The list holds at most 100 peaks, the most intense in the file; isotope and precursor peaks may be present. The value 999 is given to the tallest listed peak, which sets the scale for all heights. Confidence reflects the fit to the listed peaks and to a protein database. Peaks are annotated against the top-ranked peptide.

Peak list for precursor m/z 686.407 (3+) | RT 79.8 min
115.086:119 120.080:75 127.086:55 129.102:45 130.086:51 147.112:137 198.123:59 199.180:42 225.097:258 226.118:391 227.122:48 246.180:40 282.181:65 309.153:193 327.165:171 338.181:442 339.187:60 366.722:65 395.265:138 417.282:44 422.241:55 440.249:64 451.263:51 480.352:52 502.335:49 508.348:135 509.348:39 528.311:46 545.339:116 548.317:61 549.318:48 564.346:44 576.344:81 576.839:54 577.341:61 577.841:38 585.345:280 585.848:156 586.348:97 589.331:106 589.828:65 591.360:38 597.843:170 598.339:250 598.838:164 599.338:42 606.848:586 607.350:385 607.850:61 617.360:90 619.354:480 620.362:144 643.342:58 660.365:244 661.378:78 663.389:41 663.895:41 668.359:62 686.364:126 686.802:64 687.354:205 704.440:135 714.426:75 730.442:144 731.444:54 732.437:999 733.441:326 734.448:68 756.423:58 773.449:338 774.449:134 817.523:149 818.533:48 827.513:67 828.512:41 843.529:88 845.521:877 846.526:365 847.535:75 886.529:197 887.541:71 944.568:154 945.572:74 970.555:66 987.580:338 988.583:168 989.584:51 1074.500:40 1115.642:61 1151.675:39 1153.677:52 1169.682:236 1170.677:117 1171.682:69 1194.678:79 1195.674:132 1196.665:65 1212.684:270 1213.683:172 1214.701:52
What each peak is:
147.11: y1 +K
246.18: y2 +V
417.28: y3 +K(carb)
545.34: y4 +Q
660.37: y5 +D
773.45: y6 +L
886.53: y7 +L
987.58: y8 +T
1115.64: y9 +Q
1212.68: y10 +P
606.85: y10^2
663.39: y11^2 +L
225.10: b2 +SH
338.18: b3 +L
548.32: b5 +PL
619.35: b6 +A
732.44: b7 +L
366.72: b7^2
845.52: b8 +L
129.10: y1-H2O
130.09: y1-NH3
528.31: y4-NH3
643.34: y5-NH3
756.42: y6-NH3
970.56: y8-NH3
1194.68: y10-H2O
597.84: y10-H2O^2
598.34: y10-NH3^2
714.43: b7-H2O
827.51: b8-H2O
1153.68: b11-H2O
591.36: a6
704.44: a7
817.52: a8
198.12: int PQ-CO
226.12: int PQ
282.18: int PLA
309.15: int PQT-H2O
327.17: int PQT
395.27: int LPLA
440.25: int LPQT
508.35: int PLALL
668.36: int PQTLLD
227.12: int PQ iso1
339.19: b3 iso1
509.35: int PLALL iso1
598.84: y10-NH3^2 iso1
599.34: y10-NH3^2 iso2
607.35: y10^2 iso1
607.85: y10^2 iso2
620.36: b6 iso1
663.90: y11^2 iso1
733.44: b7 iso1
734.45: b7 iso2
774.45: y6 iso1
818.53: a8 iso1
828.51: b8-H2O iso1
846.53: b8 iso1
847.54: b8 iso2
988.58: y8 iso1
989.58: y8 iso2
1213.68: y10 iso1
Rank 1: SHLPLALLPQTLLDQK(carb)VK (90%)
Share of listed intensity explained: 76%
Cleavages seen: 15 of 17
Source protein: Sulfotransferase 1A3 (SULT1A3, P0DMM9)
Protein positions: 107-124
Neutral mass: 2056.199 Da
Residues the ladder does not order: S1-H2, P4-L5

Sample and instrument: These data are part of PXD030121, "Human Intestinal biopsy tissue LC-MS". Taxonomy: Homo sapiens. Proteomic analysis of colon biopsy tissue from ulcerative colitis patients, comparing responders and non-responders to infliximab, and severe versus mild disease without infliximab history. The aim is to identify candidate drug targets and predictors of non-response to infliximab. Experimental condition: material: colon biopsy tissue; clinical group: severe ulcerative colitis; treatment: none (no infliximab history). Protein cleavage by trypsin. Measured on Orbitrap Exploris 480 (HCD).